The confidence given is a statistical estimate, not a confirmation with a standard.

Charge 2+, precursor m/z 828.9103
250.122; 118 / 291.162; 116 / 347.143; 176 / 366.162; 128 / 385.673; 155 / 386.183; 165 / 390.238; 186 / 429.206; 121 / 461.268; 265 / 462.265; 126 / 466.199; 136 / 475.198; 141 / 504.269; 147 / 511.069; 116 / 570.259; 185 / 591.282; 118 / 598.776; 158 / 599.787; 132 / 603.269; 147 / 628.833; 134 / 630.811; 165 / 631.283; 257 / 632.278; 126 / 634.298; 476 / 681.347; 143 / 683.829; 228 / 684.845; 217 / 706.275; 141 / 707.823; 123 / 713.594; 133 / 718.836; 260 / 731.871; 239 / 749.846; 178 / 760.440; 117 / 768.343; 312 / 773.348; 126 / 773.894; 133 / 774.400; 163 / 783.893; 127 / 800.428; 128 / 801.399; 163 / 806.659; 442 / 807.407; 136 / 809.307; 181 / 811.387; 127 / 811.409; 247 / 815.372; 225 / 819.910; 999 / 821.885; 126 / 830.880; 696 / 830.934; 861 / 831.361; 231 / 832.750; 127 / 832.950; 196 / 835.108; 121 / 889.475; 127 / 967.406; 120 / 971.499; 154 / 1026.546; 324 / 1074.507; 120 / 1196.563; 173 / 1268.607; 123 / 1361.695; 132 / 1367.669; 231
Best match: GHTSTFHESIVAVSGK
Probability correct: 90%
Mods: none
Elemental formula: C72H113N21O24
Calculated monoisotopic mass: 1655.8267 Da
Mass error: -12.5 ppm
Matched intensity: 34%
Cleavages seen: 8 of 15
Measured neutral mass: 1655.806 Da
Fragment assignments: y3 at 291.162, y4 at 390.238, y5 at 461.268, b5-H2O at 466.199, b11(2+) at 598.776, y12-H2O(2+) at 628.833, b6 at 631.283, b12(2+) at 634.298, y13(2+) at 681.347, b13(2+) at 683.829, y14(2+) at 731.871, y8 at 760.440, b7 at 768.343, precursor-H2O(2+) at 819.910, y9 at 889.475, y10 at 1026.546, b11 at 1196.563, y13 at 1361.695

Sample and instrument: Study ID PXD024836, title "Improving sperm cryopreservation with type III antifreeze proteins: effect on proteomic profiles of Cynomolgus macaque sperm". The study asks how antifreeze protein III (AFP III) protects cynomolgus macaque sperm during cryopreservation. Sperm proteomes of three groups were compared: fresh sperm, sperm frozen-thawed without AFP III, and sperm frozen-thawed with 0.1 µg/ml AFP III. Sample conditions: organism: Macaca fascicularis; material: sperm. The protease here was trypsin. For these measurements the instrument was timsTOF Pro.